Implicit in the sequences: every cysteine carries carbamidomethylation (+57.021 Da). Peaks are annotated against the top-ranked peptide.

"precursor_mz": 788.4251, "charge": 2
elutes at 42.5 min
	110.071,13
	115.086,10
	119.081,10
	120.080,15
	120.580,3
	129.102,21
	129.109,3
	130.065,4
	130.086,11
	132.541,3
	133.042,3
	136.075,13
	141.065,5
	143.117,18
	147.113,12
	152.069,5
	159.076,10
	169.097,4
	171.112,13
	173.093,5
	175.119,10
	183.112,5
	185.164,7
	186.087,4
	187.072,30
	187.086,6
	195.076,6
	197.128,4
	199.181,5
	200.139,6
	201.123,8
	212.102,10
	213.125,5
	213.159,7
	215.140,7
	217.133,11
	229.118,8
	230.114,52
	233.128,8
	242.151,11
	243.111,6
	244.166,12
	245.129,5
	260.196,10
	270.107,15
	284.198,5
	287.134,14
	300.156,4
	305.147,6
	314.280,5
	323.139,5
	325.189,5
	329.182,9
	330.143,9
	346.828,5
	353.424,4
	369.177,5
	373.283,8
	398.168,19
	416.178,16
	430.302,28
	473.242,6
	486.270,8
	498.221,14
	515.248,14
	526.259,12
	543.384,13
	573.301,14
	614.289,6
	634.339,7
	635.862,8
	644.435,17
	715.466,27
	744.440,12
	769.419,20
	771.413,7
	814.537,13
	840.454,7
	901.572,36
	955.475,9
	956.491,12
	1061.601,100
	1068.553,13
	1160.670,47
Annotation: 147.113: y1 +K; 260.196: y2 +L; 373.283: y3 +L; 430.302: y4 +G; 543.384: y5 +L; 644.435: y6 +T; 715.466: y7 +A; 814.537: y8 +V; 901.572: y9 +S; 1061.601: y10 +C; 1160.670: y11 +V; 187.072: b2 +GE; 416.178: b4 +TQ; 515.248: b5 +V; 129.102: y1-18; 130.086: y1-17; 635.862: y12-18^2; 270.107: b3-18; 398.168: b4-18; 498.221: b5-17; 159.076: a2; 143.117: int VA-28; 171.112: int VA; 173.093: int AT; 197.128: int TL-18; 212.102: int TQ-18; 215.140: int TL; 230.114: int TQ; 284.198: int LGL; 329.182: int TQV; 133.042: imm. C(cam)
Suggested sequence: GETQVCSVATLGLLK (confident)
Calculated monoisotopic mass: 1574.8338 Da; Mass error: +1.2 ppm; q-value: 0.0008; Organism: Pseudoramibacter alactolyticus; Precursor neutral mass: 1574.836 Da; Residues the ladder does not order: G1-E2, T3-Q4

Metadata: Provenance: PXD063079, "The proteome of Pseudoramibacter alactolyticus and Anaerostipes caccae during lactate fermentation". Species listed for the study: Anaerostipes caccae and Pseudoramibacter alactolyticus. Proteins were proteolysed with trypsin. Setup: Q Exactive, HCD.